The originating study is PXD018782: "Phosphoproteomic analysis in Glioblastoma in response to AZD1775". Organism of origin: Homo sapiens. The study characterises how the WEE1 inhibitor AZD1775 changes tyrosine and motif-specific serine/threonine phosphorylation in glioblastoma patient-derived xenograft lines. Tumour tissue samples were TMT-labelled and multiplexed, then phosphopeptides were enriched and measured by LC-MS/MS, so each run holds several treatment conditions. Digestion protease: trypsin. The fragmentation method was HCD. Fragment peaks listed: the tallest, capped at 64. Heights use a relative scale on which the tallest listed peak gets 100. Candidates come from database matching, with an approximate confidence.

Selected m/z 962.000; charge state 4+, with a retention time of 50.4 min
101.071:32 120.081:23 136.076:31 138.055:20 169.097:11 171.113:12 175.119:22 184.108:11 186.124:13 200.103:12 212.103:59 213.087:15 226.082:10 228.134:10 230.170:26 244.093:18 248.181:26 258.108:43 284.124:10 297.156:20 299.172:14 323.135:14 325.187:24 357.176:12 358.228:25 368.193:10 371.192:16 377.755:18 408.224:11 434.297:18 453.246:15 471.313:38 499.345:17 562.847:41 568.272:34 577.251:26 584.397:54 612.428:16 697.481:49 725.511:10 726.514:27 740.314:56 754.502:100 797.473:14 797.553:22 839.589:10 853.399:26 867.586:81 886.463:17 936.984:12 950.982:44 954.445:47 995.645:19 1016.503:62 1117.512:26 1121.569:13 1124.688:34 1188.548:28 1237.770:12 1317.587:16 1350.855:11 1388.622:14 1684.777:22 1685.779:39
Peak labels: y1 +R = 175.119, y4 +C(+57.02)QN = 577.251, y5 +Y = 740.314, y6 +I = 853.399, y7 +T = 954.445, y8 +Y = 1117.512, y9 +A = 1188.548, y10 +E = 1317.587, y11 +A = 1388.622, y14 +PAQ = 1684.777, b1 +(+229.16)-Q = 358.228, b2 +I = 471.313, b3 +L = 584.397, b4 +L = 697.481, b5 +G = 754.502, b6 +I = 867.586, b7 +Q = 995.645, b8 +E = 1124.688, b9 +L = 1237.770, b10 +L = 1350.855, a6 = 839.589, internal PA = 169.097, internal LG = 171.113, internal PN-CO = 184.108, internal AQ = 200.103, internal PN = 212.103, internal DP = 213.087, internal NE-H2O = 226.082, internal LN = 228.134, internal NE = 244.093, internal QE = 258.108, internal DPA = 284.124, internal PAQ = 297.156, internal GIQ = 299.172, internal PNI = 325.187, internal LNE = 357.176, internal PAQA = 368.193, internal IQE = 371.192, internal PNIQ = 453.246, internal PNIQD = 568.272, immonium Q = 101.071, immonium Y = 136.076, whole tag = 230.170, y14 iso1 = 1685.779
Peptide call: (+229.16)-QILLGIQELLNEPNIQDPAQAEAYTIYC(+57.02)QNR (prob. 99%)
PTMs: a TMT 6/10/11-plex tag on the N-terminus and carbamidomethylation on C28; Monoisotopic mass: 3843.9668 Da; Backbone bonds with an ion: 20 of 30; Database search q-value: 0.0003; Taxon: Homo sapiens; Precursor neutral mass: 3843.971 Da; Order not shown by the fragments: N11-D17, P18-Q20, C28-N30